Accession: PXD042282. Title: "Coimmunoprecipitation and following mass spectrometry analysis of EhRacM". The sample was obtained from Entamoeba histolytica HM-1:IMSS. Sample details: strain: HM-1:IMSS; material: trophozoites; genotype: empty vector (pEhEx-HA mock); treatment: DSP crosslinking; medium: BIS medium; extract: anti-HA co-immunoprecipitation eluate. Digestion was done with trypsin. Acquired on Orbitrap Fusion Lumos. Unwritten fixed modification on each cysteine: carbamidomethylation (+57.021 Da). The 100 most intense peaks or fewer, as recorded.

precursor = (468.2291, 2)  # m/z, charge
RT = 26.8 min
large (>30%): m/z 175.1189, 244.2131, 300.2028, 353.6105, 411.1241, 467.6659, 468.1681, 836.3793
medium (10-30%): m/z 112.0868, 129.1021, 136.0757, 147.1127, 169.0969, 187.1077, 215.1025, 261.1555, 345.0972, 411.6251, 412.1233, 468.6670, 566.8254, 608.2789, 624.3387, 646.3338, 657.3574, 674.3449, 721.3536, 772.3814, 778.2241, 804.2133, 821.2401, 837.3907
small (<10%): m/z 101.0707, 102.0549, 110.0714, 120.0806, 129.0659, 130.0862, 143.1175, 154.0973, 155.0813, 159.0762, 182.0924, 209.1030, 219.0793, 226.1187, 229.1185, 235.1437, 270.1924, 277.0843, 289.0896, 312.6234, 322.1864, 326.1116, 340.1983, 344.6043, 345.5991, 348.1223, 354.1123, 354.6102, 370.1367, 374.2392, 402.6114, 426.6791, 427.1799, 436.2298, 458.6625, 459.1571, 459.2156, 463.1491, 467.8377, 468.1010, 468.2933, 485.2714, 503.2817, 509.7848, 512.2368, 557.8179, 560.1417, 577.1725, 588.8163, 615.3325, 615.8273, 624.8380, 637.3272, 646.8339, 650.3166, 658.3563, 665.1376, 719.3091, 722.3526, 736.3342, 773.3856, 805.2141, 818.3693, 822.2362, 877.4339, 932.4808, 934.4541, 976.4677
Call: VDAM[Oxidation]ELNK
Match confidence: near certain, 99%
Formula: C38H66N10O15S
Monoisotopic mass: 934.4430 Da
Precursor error: +0.7 ppm
Share of listed intensity explained: 20%
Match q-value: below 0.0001
Matched peaks: 836.3793 [y7] | 129.1021 [y1-H2O] | 721.3536 [y6] | 772.3814 [y7-CH4SO] | 215.1025 [b2] | 187.1077 [a2] | 261.1555 [y2] | 147.1127 [y1] | 657.3574 [y6-CH4SO] | 130.0862 [y1-NH3] | 374.2392 [y3] | 503.2817 [y4] | 436.2298 [precursor-CH4SO²⁺] | 650.3166 [y5] | 773.3856 [y7-CH4SO M+1] | 722.3526 [y6 M+1] | 818.3693 [y7-H2O] | 658.3563 [y6-CH4SO M+1] | 485.2714 [y4-H2O] | 102.0549 [imm E]